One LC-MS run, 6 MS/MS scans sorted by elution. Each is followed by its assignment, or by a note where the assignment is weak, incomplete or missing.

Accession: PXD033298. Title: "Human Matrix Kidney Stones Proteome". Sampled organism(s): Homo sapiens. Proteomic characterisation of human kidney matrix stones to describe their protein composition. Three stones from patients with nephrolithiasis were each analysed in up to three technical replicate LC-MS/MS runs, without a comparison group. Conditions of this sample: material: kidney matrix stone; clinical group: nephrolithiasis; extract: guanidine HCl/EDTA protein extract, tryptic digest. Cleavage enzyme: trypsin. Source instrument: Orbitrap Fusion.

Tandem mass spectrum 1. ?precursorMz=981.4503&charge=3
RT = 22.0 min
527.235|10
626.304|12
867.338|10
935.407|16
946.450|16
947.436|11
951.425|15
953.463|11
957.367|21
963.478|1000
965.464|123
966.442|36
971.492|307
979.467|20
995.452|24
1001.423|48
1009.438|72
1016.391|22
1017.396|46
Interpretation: none found

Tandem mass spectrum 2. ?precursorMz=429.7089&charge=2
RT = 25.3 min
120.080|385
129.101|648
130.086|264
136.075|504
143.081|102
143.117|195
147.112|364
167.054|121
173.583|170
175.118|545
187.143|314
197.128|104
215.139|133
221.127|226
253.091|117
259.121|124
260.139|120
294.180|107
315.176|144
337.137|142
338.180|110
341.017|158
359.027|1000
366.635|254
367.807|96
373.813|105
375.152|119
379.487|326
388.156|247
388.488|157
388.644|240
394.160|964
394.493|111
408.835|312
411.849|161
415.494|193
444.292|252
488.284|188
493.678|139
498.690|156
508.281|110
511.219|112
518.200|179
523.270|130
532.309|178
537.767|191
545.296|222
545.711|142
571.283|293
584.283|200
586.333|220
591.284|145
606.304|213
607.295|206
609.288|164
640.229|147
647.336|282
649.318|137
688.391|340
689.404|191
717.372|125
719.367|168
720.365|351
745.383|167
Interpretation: no confident match

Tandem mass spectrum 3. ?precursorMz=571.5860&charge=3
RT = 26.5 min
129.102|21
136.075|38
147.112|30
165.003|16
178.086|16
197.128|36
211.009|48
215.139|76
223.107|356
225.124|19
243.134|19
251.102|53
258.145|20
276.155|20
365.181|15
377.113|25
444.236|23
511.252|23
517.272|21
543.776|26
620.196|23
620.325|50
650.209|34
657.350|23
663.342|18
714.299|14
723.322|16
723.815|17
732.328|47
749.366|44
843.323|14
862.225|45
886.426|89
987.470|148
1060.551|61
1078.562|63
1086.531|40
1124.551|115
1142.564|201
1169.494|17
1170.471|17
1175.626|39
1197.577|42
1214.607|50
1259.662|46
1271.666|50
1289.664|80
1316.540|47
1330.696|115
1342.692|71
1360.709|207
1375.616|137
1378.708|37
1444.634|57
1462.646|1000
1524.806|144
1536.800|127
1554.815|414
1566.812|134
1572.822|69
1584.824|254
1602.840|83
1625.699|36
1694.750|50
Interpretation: SYSC[+58.0055]QVTHEGSTVEK - 0.90
Fragment ions: y_13 1462.646; a_2 223.107; y_9 987.470; y_12 1375.616; y_8 886.426; y_13-18 1444.634; b_2 251.102; y_6 620.325; y_11 1214.607; y_7 749.366; y_11-17 1197.577; y_10 1086.531; Imm-Y 136.075; y_14 1625.699; y_1 147.112; y_10^2 543.776; internal SC[+58.0055]Q 377.113; y_1-18 129.102; y_2-18 258.145; y_2 276.155

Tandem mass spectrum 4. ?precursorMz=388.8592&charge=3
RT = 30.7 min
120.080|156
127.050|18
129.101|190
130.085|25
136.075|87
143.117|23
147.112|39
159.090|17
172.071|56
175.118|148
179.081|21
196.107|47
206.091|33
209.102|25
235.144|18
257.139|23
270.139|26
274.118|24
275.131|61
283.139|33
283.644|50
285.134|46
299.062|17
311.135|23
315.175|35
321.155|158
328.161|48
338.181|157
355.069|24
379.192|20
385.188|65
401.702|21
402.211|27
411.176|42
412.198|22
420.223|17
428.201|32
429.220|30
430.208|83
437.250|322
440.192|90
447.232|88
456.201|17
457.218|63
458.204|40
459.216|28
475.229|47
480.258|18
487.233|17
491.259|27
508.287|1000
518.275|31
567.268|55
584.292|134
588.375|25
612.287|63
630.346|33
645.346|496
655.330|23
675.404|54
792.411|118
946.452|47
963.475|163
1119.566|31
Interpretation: none found

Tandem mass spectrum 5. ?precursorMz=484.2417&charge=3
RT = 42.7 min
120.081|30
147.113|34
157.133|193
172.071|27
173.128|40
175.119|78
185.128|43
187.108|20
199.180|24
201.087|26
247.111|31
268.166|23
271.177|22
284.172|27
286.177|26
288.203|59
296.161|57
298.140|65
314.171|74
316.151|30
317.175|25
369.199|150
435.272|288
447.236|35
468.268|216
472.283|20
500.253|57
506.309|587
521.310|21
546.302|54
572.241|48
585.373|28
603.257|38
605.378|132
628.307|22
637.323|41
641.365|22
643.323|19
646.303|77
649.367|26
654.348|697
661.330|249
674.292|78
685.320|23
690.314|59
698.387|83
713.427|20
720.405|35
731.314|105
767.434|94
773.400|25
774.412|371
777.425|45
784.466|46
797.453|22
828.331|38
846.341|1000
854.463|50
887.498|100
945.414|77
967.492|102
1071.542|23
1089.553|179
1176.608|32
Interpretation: C[+58.0055]LRDGAGDVAFIR - 0.90
Fragment ions: b_8 846.341; y_4 506.309; y_3 435.272; y_5 605.378; b_7 731.314; y_1 175.119; b_6 674.292; b_9 945.414; y_2 288.203; y_7 777.425; b_8-18 828.331; b_5 603.257; y_6 720.405; y_11 1176.608; a_2 247.111; Imm-F 120.081; y_2-17 271.177

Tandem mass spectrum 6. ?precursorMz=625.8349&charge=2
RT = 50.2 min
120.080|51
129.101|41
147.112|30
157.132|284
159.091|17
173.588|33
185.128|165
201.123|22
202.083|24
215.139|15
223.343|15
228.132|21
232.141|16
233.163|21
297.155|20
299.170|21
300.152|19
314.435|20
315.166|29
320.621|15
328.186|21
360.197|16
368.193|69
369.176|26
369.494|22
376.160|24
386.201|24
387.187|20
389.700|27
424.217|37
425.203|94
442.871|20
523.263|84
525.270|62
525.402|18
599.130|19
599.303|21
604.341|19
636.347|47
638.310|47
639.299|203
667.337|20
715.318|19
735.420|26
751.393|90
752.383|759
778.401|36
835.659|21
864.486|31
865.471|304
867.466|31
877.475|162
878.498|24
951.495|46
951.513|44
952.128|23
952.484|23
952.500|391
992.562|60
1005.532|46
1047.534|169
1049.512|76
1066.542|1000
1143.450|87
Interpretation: no peptide assigned